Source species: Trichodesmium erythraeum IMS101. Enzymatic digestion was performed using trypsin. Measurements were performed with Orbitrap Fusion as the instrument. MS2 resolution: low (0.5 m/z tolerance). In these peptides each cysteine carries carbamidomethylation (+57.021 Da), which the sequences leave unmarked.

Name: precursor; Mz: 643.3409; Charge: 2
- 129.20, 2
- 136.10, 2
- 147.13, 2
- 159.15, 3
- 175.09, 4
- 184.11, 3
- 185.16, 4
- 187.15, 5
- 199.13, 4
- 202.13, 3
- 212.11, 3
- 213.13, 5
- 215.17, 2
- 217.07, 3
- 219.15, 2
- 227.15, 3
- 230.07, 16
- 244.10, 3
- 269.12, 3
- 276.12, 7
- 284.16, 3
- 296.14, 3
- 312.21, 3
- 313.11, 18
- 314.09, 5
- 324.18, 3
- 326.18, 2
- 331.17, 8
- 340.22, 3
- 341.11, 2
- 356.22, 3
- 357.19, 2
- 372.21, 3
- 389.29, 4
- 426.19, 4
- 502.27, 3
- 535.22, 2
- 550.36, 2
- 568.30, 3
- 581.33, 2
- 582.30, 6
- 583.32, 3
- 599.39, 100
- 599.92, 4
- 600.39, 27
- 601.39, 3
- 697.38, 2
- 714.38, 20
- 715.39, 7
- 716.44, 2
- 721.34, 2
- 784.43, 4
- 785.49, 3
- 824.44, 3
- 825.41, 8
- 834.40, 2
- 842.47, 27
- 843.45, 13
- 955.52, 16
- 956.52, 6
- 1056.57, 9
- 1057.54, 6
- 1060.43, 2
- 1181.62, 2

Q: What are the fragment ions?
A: {"175.09": "y1", "276.12": "y2", "389.29": "y3", "502.27": "y4", "599.39": "y5", "714.38": "y6", "842.47": "y7", "955.52": "y8", "1056.57": "y9", "230.07": "b2", "331.17": "b3", "784.43": "b7", "372.21": "y3-17", "581.33": "y5-18", "582.30": "y5-17", "697.38": "y6-17", "824.44": "y7-18", "825.41": "y7-17", "212.11": "b2-18", "213.13": "b2-17", "313.11": "b3-18", "426.19": "b4-18", "202.13": "a2", "583.32": "y5-17 13C", "715.39": "y6 13C", "843.45": "y7 13C", "956.52": "y8 13C", "1057.54": "y9 13C"}

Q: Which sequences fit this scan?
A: NDTLQDPLLTR (prob. 99%)

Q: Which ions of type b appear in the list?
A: b2, b3 and b7.

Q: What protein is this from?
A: Phosphoribosylaminoimidazole-succinocarboxamide synthase (purC, Q10VV0), residues 124 to 134.

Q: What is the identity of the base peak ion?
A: m/z 599.39: y5, the last 5 residues (PLLTR), charge 1+.